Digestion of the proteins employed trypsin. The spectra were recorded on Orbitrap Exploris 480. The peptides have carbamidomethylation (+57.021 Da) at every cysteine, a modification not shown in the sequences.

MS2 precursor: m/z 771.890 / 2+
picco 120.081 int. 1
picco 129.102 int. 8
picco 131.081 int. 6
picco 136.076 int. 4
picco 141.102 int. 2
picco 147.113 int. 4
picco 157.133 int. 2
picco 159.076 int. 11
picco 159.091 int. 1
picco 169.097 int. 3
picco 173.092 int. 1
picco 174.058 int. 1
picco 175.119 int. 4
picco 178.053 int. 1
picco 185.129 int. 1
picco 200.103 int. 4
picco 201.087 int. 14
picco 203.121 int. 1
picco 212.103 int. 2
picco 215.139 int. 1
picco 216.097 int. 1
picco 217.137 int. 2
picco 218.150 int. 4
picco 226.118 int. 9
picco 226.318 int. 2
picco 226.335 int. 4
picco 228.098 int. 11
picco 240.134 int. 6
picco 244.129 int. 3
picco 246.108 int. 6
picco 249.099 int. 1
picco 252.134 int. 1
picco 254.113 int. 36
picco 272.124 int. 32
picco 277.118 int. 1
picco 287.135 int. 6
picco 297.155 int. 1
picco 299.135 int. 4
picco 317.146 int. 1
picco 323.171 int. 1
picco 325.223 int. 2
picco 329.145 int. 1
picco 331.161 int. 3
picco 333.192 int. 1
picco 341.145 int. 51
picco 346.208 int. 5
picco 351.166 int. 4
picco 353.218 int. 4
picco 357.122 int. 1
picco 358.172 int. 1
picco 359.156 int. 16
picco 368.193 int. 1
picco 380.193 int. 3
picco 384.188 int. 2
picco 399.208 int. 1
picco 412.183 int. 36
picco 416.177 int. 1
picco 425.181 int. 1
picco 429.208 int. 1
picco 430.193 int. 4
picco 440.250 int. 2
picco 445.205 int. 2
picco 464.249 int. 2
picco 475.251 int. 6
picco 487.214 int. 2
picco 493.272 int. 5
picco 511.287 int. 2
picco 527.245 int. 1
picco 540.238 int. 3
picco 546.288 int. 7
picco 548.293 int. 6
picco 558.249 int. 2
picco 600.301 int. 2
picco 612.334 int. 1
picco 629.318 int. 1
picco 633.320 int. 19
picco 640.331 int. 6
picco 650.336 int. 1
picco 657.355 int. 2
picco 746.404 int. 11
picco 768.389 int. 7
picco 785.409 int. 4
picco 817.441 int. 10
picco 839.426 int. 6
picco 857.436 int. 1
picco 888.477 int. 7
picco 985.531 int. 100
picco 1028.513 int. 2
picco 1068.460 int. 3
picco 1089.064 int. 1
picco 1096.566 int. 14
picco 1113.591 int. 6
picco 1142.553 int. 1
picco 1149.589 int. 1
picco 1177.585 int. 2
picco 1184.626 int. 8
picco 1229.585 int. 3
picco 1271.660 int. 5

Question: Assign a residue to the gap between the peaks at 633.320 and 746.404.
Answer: Peak-to-peak difference 113.084; matches leucine or isoleucine (L/I), residue mass 113.084.

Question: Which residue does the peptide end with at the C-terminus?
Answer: K (lysine).

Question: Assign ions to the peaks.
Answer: 147.11 (y1+); 218.15 (y2+); 346.21 (y3+); 475.25 (y4+); 546.29 (y5+); 633.32 (y6+); 746.40 (y7+); 817.44 (y8+); 888.48 (y9+); 985.53 (y10+); 493.27 (y10++); 1113.59 (y11+); 1184.63 (y12+); 1271.66 (y13+); 201.09 (b2+); 272.12 (b3+); 359.16 (b4+); 430.19 (b5+); 558.25 (b6+); 129.10 (y1-H2O+); 1096.57 (y11-NH3+); 548.29 (y11-H2O++); 254.11 (b3-H2O+); 341.15 (b4-H2O+); 412.18 (b5-H2O+); 540.24 (b6-H2O+); 173.09 (a2+); 244.13 (a3+); 331.16 (a4+); 131.08 (internal SA-CO); 141.10 (internal PA-CO); 157.13 (internal AL-CO); 159.08 (internal SA); 169.10 (internal PA); 185.13 (internal AL); 200.10 (internal AQ); 226.12 (internal QP); 228.10 (internal SAS-H2O); 240.13 (internal PAA); 246.11 (internal SAS); 287.14 (internal SAQ); 297.16 (internal AQP); 317.15 (internal SASA); 329.15 (internal AEQ); 353.22 (internal PAAL); 358.17 (internal ASAQ); 368.19 (internal AQPA); 384.19 (internal SAQP); 416.18 (internal SAEQ); 440.25 (internal PAALS); 511.29 (internal PAALSA)

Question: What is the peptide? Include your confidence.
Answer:
1. (+42.01)-ASASAQPAALSAEQAK, probability 99%

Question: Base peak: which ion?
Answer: That's y10+ at m/z 985.531, in other words the last 10 residues (PAALSAEQAK), charge 1+.

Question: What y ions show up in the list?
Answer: y1, y2, y3, y4, y5, y6, y7, y8, y9, y10, y11, y12 and y13.

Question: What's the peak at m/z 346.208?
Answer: At m/z 346.208: y3+, corresponding to the last 3 residues (QAK), charge 1+.

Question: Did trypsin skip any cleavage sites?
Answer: Zero missed sites.